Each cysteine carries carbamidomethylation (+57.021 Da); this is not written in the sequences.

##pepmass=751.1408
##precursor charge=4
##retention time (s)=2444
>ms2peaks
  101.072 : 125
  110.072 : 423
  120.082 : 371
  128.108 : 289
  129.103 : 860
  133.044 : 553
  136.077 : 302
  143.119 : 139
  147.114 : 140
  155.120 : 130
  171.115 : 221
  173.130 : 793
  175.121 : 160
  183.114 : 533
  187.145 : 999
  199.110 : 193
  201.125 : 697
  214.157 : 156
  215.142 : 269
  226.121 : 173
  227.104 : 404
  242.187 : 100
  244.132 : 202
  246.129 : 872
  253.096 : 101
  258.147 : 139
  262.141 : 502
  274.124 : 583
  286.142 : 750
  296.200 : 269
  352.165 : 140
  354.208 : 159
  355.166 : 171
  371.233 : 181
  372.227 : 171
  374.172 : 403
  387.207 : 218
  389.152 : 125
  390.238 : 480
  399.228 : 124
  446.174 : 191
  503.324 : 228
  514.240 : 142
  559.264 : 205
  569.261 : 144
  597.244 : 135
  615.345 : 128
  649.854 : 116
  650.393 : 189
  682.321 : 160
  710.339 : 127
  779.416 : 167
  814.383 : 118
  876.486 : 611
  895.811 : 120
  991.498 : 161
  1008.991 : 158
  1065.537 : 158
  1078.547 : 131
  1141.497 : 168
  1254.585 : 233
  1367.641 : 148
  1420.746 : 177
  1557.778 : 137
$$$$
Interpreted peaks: 110.072 is imm H; 120.082 is imm F; 129.103 is y1-18; 133.044 is imm C(cam); 147.114 is y1; 173.130 is a2; 183.114 is b2-18; 201.125 is b2; 244.132 is y2-18; 262.141 is y2; 286.142 is LGD internal; 296.200 is b3-18; 352.165 is DHV internal; 371.233 is b4; 372.227 is y3-18; 374.172 is PEF internal; 387.207 is LCL internal; 389.152 is DLC internal; 390.238 is y3; 399.228 is LGDL internal; 446.174 is GDLC internal; 503.324 is y4; 650.393 is y5; 779.416 is y13^2; 876.486 is y7; 991.498 is y8; 1008.991 is y17^2; 1065.537 is y18^2; 1078.547 is y9; 1420.746 is y12; 1557.778 is y13
Best match: VTLGDLCLLACLDHVDKSDPEFLKDK
ID confidence: 0.99
Next best: none found
Elemental formula: C131H213N33O43S2
Monoisotopic mass: 3000.4936 Da
Precursor mass error: +13.5 ppm
Intensity explained: 57%
Cleavages seen: 14 of 25
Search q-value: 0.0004
Measured neutral mass: 3000.534 Da

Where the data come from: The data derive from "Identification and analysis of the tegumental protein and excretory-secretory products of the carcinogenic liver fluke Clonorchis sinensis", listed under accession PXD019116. Organisms in this study: Rattus norvegicus and Clonorchis sinensis. Sample details: time: adult stage. Protease for the digest: trypsin. Note that the instrument was LTQ Orbitrap Elite.